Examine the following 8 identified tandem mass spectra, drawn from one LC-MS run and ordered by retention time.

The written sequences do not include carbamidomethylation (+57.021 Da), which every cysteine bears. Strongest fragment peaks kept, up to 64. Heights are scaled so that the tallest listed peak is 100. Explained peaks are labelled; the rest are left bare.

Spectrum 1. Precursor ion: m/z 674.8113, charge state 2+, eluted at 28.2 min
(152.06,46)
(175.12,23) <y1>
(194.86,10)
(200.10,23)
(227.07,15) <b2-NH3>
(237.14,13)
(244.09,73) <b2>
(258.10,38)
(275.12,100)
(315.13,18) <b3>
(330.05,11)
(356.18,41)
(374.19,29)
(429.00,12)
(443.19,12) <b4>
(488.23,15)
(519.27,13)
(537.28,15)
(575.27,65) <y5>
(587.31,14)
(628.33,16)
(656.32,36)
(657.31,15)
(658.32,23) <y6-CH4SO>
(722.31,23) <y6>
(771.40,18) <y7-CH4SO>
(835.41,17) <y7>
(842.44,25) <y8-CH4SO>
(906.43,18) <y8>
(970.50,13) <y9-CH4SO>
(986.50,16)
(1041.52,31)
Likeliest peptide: DQAQALM(+15.99)PSSER
Estimated confidence: 99%
Matched intensity: 41%; Residues the ladder does not order: D1-Q2, P8-E11

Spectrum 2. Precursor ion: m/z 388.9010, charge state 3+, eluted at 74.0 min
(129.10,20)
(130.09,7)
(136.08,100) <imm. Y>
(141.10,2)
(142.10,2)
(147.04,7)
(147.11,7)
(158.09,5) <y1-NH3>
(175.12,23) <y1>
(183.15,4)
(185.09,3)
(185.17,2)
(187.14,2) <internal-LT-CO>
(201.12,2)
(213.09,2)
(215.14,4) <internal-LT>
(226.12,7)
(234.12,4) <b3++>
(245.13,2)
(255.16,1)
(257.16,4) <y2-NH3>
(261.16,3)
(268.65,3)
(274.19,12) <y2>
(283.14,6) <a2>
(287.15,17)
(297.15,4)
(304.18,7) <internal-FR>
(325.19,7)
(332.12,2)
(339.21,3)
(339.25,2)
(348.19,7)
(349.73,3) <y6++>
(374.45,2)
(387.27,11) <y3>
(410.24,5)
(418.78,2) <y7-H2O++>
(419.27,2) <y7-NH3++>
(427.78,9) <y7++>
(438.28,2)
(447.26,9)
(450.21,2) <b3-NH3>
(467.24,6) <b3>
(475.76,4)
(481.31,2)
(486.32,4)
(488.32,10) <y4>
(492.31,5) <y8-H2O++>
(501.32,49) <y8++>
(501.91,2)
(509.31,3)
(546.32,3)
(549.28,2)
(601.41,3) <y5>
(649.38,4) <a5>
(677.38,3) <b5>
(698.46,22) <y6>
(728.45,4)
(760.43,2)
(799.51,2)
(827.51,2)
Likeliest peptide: YFRPLTLVR
Estimated confidence: 99%
Matched intensity: 64%; Residues the ladder does not order: none

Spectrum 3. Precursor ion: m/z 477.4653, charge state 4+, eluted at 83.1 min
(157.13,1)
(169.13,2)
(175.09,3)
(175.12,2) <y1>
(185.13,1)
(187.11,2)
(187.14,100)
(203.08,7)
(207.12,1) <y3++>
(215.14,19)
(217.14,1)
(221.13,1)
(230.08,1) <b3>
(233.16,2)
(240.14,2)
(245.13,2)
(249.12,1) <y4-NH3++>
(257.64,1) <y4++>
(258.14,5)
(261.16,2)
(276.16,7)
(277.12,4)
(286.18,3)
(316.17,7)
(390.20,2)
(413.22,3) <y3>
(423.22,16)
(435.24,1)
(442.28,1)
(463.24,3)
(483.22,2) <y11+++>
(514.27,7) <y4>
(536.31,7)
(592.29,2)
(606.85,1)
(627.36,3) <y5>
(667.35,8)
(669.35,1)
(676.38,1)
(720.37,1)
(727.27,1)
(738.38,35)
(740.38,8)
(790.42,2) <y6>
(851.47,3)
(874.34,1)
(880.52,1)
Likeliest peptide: GGDVMHDEFEYLTHTR
Estimated confidence: 90%
Matched intensity: 8%; Residues the ladder does not order: G1-D3, V4-M5, H6-E10, H14-T15
Looks chimeric with: TLAMIFEK, charge 2, m/z 476.76; its peaks: b2 215.14, y2 276.16, b3 286.18, y3 423.22, y4 536.31, y5 667.35, y6 738.38, y7 851.47

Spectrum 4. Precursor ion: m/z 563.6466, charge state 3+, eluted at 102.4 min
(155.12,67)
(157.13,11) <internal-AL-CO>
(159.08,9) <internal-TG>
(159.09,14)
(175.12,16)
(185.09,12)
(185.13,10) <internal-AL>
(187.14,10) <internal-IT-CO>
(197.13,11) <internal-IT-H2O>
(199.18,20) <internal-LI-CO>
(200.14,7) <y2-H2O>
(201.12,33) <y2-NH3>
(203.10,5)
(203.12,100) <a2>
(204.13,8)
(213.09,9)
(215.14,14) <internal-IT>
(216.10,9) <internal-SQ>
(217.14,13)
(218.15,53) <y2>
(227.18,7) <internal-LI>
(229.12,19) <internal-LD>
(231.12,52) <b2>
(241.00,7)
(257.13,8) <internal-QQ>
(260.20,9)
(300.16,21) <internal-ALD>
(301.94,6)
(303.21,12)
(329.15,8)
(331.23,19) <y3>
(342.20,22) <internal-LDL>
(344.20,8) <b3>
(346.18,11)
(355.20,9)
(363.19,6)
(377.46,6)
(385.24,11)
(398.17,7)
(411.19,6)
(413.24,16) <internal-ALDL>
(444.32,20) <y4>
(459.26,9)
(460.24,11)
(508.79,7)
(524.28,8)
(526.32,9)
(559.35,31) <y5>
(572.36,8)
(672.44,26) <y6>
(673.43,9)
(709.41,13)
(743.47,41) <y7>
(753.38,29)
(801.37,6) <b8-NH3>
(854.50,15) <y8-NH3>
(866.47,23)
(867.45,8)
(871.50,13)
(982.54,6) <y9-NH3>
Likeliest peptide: VMITTGSQQALDLIAK
Estimated confidence: 99%
Matched intensity: 61%; Residues the ladder does not order: V1-M2, T4-Q9, A15-K16

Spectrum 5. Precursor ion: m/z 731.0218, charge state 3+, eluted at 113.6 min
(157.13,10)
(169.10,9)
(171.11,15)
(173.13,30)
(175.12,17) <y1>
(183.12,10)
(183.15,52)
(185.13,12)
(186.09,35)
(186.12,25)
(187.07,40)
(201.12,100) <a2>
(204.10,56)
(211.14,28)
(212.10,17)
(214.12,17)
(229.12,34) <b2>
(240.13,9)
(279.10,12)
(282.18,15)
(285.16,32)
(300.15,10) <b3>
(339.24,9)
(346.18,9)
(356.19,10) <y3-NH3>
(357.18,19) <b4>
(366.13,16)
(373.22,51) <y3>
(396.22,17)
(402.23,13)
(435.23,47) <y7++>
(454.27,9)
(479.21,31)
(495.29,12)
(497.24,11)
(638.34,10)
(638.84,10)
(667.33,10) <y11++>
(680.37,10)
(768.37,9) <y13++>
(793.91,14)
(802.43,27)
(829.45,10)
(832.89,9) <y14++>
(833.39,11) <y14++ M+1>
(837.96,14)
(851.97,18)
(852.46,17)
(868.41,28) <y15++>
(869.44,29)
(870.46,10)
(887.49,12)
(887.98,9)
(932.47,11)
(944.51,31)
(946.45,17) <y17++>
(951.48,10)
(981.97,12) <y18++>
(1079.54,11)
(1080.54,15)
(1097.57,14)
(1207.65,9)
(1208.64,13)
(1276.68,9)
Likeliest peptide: DLAGVAEAMTTFDPQRDPTR
Estimated confidence: 99%
Matched intensity: 31%; Residues the ladder does not order: D1-L2, A8-M9, T10-D13, P14-D17, P18-T19

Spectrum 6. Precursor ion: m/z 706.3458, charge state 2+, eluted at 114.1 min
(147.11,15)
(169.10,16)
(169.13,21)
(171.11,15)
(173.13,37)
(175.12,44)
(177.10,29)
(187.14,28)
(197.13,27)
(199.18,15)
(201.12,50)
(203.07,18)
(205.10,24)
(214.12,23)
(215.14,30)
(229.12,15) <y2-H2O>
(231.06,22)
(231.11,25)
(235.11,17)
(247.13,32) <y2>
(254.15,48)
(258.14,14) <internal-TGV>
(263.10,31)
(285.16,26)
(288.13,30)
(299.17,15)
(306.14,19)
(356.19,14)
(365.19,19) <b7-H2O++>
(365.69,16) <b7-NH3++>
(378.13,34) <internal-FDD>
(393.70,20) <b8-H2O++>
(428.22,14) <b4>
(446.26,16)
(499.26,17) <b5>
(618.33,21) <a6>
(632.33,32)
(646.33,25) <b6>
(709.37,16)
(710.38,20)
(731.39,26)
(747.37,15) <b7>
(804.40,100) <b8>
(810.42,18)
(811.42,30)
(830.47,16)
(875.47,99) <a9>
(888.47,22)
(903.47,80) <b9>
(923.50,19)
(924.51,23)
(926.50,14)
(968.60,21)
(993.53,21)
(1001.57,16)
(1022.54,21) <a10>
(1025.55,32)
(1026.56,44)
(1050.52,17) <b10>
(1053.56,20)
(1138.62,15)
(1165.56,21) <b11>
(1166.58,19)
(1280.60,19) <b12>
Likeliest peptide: RAAEAFTGVFDDL
Estimated confidence: 99%
Matched intensity: 36%; Residues the ladder does not order: R1-E4
Looks chimeric with: GFTLYVVGEGIEK, charge 2, m/z 706.38; its peaks: y1 147.11, b2 205.10, b3 306.14, y6 632.33, y7 731.39, y9 993.53

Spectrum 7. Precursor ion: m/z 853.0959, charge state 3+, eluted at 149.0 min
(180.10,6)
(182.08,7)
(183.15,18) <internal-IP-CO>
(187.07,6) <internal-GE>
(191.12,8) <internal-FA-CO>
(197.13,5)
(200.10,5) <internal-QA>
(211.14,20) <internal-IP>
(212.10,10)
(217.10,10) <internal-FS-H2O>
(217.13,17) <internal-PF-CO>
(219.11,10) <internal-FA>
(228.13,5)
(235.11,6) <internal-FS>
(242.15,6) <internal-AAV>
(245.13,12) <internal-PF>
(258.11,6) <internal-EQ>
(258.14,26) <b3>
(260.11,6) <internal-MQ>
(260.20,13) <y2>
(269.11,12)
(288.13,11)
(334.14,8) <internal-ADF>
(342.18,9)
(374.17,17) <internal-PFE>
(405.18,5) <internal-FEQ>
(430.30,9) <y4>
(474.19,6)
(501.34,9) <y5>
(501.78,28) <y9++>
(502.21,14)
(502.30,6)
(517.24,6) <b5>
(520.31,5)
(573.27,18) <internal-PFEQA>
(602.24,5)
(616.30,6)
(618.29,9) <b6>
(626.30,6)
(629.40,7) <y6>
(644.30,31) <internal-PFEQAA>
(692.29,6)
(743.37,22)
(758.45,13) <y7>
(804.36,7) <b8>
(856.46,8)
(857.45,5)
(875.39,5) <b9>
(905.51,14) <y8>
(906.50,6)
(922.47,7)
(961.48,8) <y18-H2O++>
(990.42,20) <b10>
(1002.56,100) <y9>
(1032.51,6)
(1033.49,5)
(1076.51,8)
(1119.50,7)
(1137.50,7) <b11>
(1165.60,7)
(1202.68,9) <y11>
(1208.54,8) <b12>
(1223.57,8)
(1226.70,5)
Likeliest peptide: SAVMQTGEADFAFSIPFEQAAVLK
Estimated confidence: 99%
Matched intensity: 70%; Residues the ladder does not order: S1-V3, M4-Q5, G7-E8, S14-I15, A21-V22, L23-K24

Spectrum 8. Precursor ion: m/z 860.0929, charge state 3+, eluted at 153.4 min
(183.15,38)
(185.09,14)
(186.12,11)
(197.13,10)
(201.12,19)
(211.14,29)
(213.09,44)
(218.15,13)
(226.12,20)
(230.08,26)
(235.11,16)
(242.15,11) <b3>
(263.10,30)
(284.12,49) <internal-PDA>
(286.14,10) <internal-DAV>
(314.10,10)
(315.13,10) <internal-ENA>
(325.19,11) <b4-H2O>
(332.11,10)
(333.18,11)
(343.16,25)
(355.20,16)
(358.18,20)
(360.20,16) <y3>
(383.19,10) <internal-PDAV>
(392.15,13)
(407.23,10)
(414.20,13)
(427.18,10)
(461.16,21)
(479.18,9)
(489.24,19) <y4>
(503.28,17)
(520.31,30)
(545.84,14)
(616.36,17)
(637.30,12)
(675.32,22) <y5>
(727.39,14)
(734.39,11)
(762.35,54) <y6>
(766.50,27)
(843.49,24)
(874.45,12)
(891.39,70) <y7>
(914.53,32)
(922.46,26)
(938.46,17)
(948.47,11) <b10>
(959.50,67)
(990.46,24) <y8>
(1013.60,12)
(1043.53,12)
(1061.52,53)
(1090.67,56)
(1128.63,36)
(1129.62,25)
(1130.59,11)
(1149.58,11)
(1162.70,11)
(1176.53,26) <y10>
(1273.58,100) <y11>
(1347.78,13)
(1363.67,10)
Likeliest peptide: AGLTGFTVSNLMLPDAVESWENAR
Estimated confidence: 90%
Matched intensity: 31%; Residues the ladder does not order: A1-L3, T4-N10, L11-L13, D15-A16, N22-R24

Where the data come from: Biological source: Cupriavidus metallidurans CH34. Conditions of this sample: medium: Tris-buffered mineral salt medium with sodium gluconate. The proteins underwent trypsin digestion. Fragmentation by HCD; spectra measured on Orbitrap Exploris 480.